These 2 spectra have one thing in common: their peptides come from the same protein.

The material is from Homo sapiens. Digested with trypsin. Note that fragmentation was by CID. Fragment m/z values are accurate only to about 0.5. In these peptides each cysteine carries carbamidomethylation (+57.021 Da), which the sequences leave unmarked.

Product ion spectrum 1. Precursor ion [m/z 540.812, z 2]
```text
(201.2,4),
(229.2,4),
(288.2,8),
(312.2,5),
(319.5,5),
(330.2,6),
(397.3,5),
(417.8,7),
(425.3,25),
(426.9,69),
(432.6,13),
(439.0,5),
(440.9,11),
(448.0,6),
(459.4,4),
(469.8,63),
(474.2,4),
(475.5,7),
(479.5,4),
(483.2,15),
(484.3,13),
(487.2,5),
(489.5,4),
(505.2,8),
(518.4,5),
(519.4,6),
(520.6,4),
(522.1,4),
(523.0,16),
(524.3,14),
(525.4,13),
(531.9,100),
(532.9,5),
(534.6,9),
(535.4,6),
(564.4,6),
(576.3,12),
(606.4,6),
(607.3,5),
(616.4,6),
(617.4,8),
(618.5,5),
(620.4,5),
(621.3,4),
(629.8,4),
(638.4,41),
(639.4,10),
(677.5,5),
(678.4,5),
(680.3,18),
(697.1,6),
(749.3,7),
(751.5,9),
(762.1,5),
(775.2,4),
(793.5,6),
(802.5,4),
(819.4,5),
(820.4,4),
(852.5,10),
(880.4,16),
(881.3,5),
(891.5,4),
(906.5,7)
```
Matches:
1. LDTINVHLR (99%)
Fragment matches: y2 = 288.2 | y3 = 425.3 | y4 = 524.3 | y5 = 638.4 | y6 = 751.5 | y7 = 852.5 | y7²⁺ = 426.9 | b2 = 229.2 | b3 = 330.2 | b7 = 793.5 | b8 = 906.5 | y5-H2O = 620.4 | b3-H2O = 312.2 | a2 = 201.2 | p-H2O²⁺ = 531.9

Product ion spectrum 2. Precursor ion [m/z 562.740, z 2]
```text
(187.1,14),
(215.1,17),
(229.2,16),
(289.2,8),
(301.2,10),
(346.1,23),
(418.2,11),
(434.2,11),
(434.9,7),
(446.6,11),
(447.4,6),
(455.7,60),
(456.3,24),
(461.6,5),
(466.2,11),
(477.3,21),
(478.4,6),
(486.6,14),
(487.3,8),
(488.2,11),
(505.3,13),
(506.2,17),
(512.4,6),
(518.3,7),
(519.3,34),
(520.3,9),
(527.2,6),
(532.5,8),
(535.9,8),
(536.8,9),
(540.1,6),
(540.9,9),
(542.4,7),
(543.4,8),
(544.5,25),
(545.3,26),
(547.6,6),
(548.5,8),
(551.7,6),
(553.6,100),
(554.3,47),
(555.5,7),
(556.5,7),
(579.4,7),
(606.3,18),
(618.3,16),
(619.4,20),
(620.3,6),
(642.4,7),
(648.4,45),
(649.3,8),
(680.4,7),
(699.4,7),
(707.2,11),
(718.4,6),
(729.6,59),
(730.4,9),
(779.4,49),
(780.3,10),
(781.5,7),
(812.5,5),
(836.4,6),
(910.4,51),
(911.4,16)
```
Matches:
1. DVMMETENR (99%)
Fragment matches: y2 = 289.2 | y3 = 418.2 | y4 = 519.3 | y5 = 648.4 | y6 = 779.4 | y7 = 910.4 | y7²⁺ = 455.7 | y8²⁺ = 505.3 | b2 = 215.1 | b3 = 346.1 | b4 = 477.3 | b5 = 606.3 | b6 = 707.2 | b7 = 836.4 | a2 = 187.1 | p-H2O²⁺ = 553.6 | b4 isotope = 478.4 | y4 isotope = 520.3 | y5 isotope = 649.3 | y6 isotope = 780.3 | y7 isotope = 911.4

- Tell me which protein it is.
  Lysosomal alpha-glucosidase (GAA, P10253).

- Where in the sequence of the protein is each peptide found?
  DVMMETENR (170-178), LDTINVHLR (811-819).

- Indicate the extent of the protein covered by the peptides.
  18 of 952 residues covered (2%).